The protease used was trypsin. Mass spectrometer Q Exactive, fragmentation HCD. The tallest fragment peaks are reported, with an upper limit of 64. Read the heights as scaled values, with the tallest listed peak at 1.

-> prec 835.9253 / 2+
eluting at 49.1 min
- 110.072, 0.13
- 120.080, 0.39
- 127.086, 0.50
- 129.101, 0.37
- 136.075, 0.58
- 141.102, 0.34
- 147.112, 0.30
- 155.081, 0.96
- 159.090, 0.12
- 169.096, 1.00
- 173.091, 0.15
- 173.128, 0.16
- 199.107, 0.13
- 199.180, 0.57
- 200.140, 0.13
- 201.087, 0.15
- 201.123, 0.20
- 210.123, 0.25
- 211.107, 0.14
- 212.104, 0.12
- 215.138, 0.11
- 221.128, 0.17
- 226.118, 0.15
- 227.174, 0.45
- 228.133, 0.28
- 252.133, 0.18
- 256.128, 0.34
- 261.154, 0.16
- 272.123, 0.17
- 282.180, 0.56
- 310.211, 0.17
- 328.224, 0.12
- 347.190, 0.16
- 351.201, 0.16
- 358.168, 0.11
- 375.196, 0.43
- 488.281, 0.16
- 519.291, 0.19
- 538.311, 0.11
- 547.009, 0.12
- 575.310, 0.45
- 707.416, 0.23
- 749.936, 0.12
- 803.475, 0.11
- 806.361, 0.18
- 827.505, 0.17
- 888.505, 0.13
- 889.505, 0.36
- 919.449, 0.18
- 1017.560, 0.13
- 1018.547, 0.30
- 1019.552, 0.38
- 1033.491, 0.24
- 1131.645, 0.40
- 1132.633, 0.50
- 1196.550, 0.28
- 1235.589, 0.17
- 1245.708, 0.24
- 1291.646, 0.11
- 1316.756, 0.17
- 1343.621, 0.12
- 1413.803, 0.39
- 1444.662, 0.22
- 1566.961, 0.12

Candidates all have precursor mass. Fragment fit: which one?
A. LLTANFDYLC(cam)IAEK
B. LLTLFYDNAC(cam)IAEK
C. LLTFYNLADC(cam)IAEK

LLTFYNLADC(cam)IAEK, listed as C.

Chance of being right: 0.99
Explained peaks:
mz,ion
120.080,imm(F)
129.101,y1-18
136.075,imm(Y)
147.112,y1
199.180,a2
227.174,b2
310.211,b3-18
328.224,b3
347.190,y3
806.361,y7
919.449,y8
1033.491,y9
1196.550,y10
1343.621,y11
1444.662,y12